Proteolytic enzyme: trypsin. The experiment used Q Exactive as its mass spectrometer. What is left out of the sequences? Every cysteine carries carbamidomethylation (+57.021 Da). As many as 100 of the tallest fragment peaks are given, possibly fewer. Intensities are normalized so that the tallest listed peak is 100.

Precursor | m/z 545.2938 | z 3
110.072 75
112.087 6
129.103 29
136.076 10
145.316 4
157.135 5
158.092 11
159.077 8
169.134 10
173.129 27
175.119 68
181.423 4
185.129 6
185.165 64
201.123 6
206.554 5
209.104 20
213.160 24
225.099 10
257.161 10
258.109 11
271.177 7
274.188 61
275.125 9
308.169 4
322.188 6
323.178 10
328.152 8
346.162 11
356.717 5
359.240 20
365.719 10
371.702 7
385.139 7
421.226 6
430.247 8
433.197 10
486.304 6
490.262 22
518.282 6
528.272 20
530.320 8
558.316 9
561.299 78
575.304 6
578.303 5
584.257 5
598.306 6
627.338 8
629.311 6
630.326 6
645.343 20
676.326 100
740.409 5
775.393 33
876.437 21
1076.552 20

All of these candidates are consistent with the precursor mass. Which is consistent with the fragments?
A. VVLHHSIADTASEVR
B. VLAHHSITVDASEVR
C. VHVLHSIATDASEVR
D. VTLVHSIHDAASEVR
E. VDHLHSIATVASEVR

Which one? B, VLAHHSITVDASEVR.

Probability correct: 0.99
Peak identities: imm. H (110.072) | imm. R-NH3 (112.087) | int(LA-CO) (157.135) | y1-NH3 (158.092) | int(AS) (159.077) | int(SI-CO) (173.129) | y1 (175.119) | int(LA) (185.129) | a2 (185.165) | int(SI) (201.123) | int(AH) (209.104) | b2 (213.160) | int(HS) (225.099) | y2-NH3 (257.161) | y2 (274.188) | int(HH) (275.125) | int(LAH) (322.188) | b6 2+ (323.178) | int(AHH) (346.162) | b8 2+ (430.247) | int(AHHS) (433.197) | y4 (490.262) | a5 (530.320) | b5 (558.316) | y5 (561.299) | y11-H2O 2+ (598.306) | b6-H2O (627.338) | b6 (645.343) | y6 (676.326) | b7-H2O (740.409) | y7 (775.393) | y8 (876.437) | y10 (1076.552)